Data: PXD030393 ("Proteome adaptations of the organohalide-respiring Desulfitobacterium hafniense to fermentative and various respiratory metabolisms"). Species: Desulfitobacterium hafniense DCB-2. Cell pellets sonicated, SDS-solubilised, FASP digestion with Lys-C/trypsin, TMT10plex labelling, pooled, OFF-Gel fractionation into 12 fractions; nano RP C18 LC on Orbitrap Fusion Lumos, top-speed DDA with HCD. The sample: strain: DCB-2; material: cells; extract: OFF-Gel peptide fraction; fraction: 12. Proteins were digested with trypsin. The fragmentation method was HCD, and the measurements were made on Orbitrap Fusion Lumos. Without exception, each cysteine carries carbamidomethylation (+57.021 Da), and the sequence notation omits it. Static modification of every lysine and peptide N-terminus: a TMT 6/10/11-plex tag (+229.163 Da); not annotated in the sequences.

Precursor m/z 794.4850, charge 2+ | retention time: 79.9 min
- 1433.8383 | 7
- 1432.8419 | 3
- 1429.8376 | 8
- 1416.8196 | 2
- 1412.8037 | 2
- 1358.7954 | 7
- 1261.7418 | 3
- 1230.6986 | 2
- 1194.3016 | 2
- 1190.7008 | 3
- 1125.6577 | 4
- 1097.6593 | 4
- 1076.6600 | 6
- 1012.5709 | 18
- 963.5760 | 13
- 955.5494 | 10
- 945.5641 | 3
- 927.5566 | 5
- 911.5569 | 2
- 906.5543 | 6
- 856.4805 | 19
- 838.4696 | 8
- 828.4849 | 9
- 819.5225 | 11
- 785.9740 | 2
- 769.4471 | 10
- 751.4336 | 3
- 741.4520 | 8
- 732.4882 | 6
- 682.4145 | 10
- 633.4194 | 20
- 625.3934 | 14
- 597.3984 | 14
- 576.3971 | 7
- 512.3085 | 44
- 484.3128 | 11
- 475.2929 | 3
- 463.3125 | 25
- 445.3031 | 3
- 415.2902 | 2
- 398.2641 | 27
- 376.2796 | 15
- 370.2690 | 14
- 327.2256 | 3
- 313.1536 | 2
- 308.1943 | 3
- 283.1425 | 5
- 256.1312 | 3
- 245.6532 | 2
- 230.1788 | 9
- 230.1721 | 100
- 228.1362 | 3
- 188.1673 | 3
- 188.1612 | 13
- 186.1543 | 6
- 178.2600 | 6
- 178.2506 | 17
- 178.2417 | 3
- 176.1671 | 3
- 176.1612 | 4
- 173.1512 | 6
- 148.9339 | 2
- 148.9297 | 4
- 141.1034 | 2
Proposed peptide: PANLGSSVGISK [0.99]
PTMs: only the fixed ones | Molecular formula: C64[13C]8H124N16[15N]2O21 | Theoretical neutral mass: 1586.9398 Da | Precursor error: +9.9 ppm | Intensity explained: 77% | Taxon: Desulfitobacterium hafniense | Stretches of unproven order: none
Fragment matches:
228.14	NL internal
230.17	intact tag
327.23	b1
370.27	a2
376.28	y1
398.26	b2
445.30	y2-H2O
463.31	y2
484.31	a3
512.31	b3
576.40	y3
597.40	a4
625.39	b4
633.42	y4
682.41	b5
732.49	y5
741.45	a6
751.43	b6-H2O
769.45	b6
785.97	precursor-NH3 2+
819.52	y6
828.48	a7
838.47	b7-H2O
856.48	b7
906.55	y7
927.56	a8
945.56	y8-H2O
955.55	b8
963.58	y8
1012.57	b9
1076.66	y9
1097.66	a10
1125.66	b10
1190.70	y10
1261.74	y11